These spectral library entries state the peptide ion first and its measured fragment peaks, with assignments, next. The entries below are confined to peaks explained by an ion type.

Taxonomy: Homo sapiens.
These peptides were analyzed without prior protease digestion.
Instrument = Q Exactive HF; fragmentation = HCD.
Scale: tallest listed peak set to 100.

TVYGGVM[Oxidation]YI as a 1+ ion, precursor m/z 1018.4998
{72.082, 13} (immonium V)
{136.076, 25} (immonium Y)
{173.129, 22} (a2)
{201.124, 27} (b2)
{214.119, 34} (internal GGV)
{278.115, 25} (internal YGG)
{295.166, 15} (y2)
{304.134, 54} (internal GVM[Oxidation])
{361.155, 87} (internal GGVM[Oxidation])
{364.189, 8} (b3)
{377.184, 33} (internal VYGG)
{378.205, 21} (y3-CH4SO)
{410.176, 14} (internal VM[Oxidation]Y)
{424.192, 19} (y3-H2O)
{442.202, 90} (y3)
{450.238, 13} (a5)
{460.221, 100} (b5-H2O)
{467.197, 8} (internal GVM[Oxidation]Y)
{478.232, 21} (b5)
{549.304, 23} (a6)
{559.290, 38} (b6-H2O)
{577.300, 15} (b6)
{591.314, 9} (y6-CH4SO)
{655.318, 8} (y6)
{660.335, 9} (b7-CH4SO)
{706.326, 29} (b7-H2O)
{724.334, 14} (b7)
{754.379, 12} (y7-CH4SO)
{818.379, 17} (y7)
{954.500, 11} (prec-CH4SO)
Certainty: 0.99